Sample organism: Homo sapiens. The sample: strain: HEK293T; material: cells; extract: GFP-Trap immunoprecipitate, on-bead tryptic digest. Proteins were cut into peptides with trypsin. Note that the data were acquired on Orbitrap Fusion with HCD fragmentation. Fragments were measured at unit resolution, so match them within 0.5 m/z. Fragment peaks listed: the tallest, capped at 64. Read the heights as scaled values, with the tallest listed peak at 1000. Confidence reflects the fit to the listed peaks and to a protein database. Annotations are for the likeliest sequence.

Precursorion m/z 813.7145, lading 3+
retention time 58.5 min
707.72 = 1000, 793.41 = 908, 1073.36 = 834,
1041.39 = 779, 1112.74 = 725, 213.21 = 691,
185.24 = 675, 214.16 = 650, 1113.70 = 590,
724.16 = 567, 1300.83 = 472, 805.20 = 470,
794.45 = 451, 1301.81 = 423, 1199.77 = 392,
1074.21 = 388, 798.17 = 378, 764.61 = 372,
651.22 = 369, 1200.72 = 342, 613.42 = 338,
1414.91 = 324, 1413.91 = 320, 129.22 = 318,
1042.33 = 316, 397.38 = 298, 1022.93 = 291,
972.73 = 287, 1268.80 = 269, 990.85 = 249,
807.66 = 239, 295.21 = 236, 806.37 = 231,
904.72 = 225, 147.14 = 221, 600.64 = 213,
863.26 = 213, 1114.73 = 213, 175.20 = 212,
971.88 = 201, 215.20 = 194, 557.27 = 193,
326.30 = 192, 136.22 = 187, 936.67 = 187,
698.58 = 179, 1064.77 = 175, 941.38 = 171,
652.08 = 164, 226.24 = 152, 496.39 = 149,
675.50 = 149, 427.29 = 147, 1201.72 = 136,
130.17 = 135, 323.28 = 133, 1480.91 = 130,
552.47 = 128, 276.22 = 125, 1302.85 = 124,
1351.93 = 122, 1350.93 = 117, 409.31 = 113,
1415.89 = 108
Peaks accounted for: 175.20: y1 | 552.47: y4 | 793.41: y7 | 397.38: y7++ | 724.16: y13++ | 936.67: y16++ | 971.88: y17++ | 1022.93: y18++ | 1073.36: y19++ | 295.21: b2 | 675.50: b11++ | 863.26: y15++ or b15-H2O++ | 807.66: p-H2O+++ | 136.22: Y immonium | 794.45: y7 iso1
Rank 1: FM[Oxidation]TTAM[Oxidation]YDAREAIIPGSVYDR (almost certain)
Modifications: oxidation on M2 and oxidation on M6; Theoretical neutral mass: 2438.1246 Da; Cleavages seen: 9 of 20; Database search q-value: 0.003; Protein match: Regulator of nonsense transcripts 1 (UPF1, Q92900); Residues: 940-960; Species: Homo sapiens; Neutral mass: 2438.122 Da; Residues the ladder does not order: F1-M2, M6-D8, A9-E11, A12-I14, P15-S17, V18-D20